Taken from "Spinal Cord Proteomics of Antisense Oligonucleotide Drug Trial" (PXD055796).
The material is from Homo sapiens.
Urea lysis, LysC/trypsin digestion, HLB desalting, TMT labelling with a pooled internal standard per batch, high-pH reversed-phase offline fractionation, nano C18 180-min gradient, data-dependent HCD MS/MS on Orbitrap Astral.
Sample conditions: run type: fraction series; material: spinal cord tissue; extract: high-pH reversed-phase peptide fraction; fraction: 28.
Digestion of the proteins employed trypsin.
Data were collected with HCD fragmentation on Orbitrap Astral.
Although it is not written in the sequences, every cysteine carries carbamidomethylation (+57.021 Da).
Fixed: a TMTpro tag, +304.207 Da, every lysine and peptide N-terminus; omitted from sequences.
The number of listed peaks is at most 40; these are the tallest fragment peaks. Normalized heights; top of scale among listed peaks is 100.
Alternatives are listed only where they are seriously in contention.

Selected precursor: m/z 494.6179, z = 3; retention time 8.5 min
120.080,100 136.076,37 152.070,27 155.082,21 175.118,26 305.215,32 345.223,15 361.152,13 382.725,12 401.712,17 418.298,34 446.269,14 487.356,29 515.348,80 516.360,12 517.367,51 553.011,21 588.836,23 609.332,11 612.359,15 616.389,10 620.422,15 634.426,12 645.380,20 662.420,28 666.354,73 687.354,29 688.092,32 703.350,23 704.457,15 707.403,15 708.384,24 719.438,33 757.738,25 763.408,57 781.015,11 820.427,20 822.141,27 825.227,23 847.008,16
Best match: PLFGPGYTGIR (0.99)
PTMs: only the fixed ones | Molecular formula: C64[13C]7H109N15[15N]2O17 | Theoretical neutral mass: 1480.8363 Da | Precursor error: -3.0 ppm | Matched intensity: 55% | Bond coverage: 8 of 10 | From protein: Ubiquitin carboxyl-terminal hydrolase 5 (USP5, P45974) | Protein positions: 319-329 | Observed mass: 1480.832 Da | Order not shown by the fragments: P1-L2, G9-I10
Fragment annotation: 120.08 [immonium F]; 136.08 [immonium Y]; 155.08 [internal GP]; 175.12 [y1]; 305.22 [cleaved tag]; 345.22 [y3]; 401.71 [y8-H2O++]; 446.27 [y4]; 487.36 [a2]; 515.35 [b2]; 609.33 [y5]; 634.43 [a3]; 662.42 [b3]; 666.35 [y6]; 719.44 [b4]; 763.41 [y7]; 820.43 [y8]